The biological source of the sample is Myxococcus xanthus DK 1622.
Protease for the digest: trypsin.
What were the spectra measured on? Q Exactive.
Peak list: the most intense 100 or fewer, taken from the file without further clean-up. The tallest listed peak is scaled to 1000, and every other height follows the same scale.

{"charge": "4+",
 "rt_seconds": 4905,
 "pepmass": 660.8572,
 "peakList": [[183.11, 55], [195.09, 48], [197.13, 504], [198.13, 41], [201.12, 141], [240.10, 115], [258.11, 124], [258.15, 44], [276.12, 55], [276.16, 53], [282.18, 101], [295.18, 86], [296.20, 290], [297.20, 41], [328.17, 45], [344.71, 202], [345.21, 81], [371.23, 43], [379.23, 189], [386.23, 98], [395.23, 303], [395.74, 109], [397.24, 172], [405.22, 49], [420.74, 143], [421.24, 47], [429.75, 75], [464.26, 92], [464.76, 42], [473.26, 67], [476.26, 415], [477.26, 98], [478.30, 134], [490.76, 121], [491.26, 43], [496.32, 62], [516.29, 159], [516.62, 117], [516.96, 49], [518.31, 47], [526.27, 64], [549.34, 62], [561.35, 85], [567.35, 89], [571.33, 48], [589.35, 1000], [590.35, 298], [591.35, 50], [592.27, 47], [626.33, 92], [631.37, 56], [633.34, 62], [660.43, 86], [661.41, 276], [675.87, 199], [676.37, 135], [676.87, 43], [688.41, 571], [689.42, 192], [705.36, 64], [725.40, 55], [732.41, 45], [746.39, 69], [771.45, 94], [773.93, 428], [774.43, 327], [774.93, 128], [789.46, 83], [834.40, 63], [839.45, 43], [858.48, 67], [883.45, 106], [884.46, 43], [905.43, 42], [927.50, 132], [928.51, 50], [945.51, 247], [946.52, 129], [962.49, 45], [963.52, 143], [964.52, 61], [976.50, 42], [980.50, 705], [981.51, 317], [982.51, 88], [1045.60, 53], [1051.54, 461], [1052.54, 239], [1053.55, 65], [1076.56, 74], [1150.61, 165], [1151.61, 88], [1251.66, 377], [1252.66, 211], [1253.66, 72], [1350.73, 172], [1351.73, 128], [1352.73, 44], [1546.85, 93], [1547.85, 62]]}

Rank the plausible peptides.
HGPLALVTSSMPVVTVAPHDELLEK
P(correct): 99%

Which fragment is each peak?
- y2, 276.16
- y5, 631.37
- y6, 746.39
- y7, 883.45
- y8, 980.50
- y8++, 490.76
- y9, 1051.54
- y9++, 526.27
- y10, 1150.61
- y11, 1251.66
- y11++, 626.33
- y12, 1350.73
- y12++, 675.87
- y13++, 725.40
- y14, 1546.85
- y14++, 773.93
- y14+++, 516.29
- y15++, 839.45
- b2, 195.09
- b4, 405.22
- b5, 476.26
- b6, 589.35
- b6++, 295.18
- b7, 688.41
- b7++, 344.71
- b8, 789.46
- b8++, 395.23
- b10, 963.52
- y2-H2O, 258.15
- y3-H2O, 371.23
- y8-H2O, 962.49
- b6-H2O, 571.33
- b8-H2O, 771.45
- b8-H2O++, 386.23
- b9-H2O, 858.48
- b9-H2O++, 429.75
- b10-H2O, 945.51
- b10-H2O++, 473.26
- b11-H2O, 1076.56
- a6, 561.35
- int VT-H2O, 183.11
- int PV, 197.13
- int VT, 201.12
- int TSS-H2O, 258.11
- int TSS, 276.12
- int PLA, 282.18
- int PVV, 296.20
- int MPV, 328.17
- int PVVT, 397.24
- int PVVTV, 496.32
- int PVVTVA, 567.35
- int PHDEL, 592.27
- int PHDELL, 705.36
- int PV M+1, 198.13
- int PVV M+1, 297.20
- b7++ M+1, 345.21
- b8++ M+1, 395.74
- b5 M+1, 477.26
- y8++ M+1, 491.26
- y14+++ M+1, 516.62
- y14+++ M+2, 516.96
- b6 M+1, 590.35
- b6 M+2, 591.35
- y12++ M+1, 676.37
- y12++ M+2, 676.87
- b7 M+1, 689.42
- y14++ M+1, 774.43
- y14++ M+2, 774.93
- y7 M+1, 884.46
- b10-H2O M+1, 946.52
- b10 M+1, 964.52
- y8 M+1, 981.51
- y8 M+2, 982.51
- y9 M+1, 1052.54
- y9 M+2, 1053.55
- y10 M+1, 1151.61
- y11 M+1, 1252.66
- y11 M+2, 1253.66
- y12 M+1, 1351.73
- y12 M+2, 1352.73
- y14 M+1, 1547.85

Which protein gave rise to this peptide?
Glutamine--fructose-6-phosphate aminotransferase [isomerizing] (glmS, Q1DF02), residues 532 to 556.

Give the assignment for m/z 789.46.
m/z 789.46 is b8: the first 8 residues (HGPLALVT), charge 1+.

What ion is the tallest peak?
m/z 589.35, ion b6, the first 6 residues (HGPLAL), charge 1+.

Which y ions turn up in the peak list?
y2, y5, y6, y7, y8, y9, y10, y11, y12, y13, y14 and y15.